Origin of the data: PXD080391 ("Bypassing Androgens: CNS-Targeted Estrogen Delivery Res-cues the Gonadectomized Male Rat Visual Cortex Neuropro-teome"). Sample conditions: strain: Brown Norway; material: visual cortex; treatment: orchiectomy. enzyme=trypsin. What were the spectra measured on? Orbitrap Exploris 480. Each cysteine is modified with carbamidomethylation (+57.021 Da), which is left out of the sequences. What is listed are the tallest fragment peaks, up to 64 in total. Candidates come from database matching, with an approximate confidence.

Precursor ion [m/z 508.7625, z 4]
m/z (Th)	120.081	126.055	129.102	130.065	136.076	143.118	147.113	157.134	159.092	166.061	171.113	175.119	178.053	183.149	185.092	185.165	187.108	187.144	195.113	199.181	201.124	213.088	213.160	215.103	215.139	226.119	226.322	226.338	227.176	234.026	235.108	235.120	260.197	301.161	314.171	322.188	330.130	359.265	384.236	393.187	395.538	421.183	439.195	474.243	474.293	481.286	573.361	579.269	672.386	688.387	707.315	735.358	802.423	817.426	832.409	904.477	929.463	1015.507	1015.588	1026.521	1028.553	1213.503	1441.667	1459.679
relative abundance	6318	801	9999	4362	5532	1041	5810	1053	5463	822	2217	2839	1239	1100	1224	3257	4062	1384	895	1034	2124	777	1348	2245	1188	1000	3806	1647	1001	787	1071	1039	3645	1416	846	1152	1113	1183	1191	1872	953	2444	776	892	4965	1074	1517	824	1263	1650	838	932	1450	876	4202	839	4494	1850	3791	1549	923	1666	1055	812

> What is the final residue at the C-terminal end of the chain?
Lysine [K].

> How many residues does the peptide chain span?
Length: 17 residues.

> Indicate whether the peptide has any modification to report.
No reportable modification.

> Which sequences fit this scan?
ETAHWKPPPWNDVDVLK
Assignment confidence: 99%

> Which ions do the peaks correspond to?
129.10 = y1-H2O, 147.11 = y1, 159.09 = immonium W, 213.09 = b2-H2O, 260.20 = y2, 314.17 = internal VDV, 330.13 = internal DVD, 359.27 = y3, 421.18 = b4-H2O, 439.20 = b4, 474.24 = b8²⁺, 474.29 = y4, 573.36 = y5, 688.39 = y6, 707.32 = internal PPPWND, 735.36 = b6-H2O, 832.41 = b7-H2O, 929.46 = b8-H2O, 1026.52 = b9-H2O, 1441.67 = b12-H2O, 1459.68 = b12

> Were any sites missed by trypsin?
Missed cleavages: none.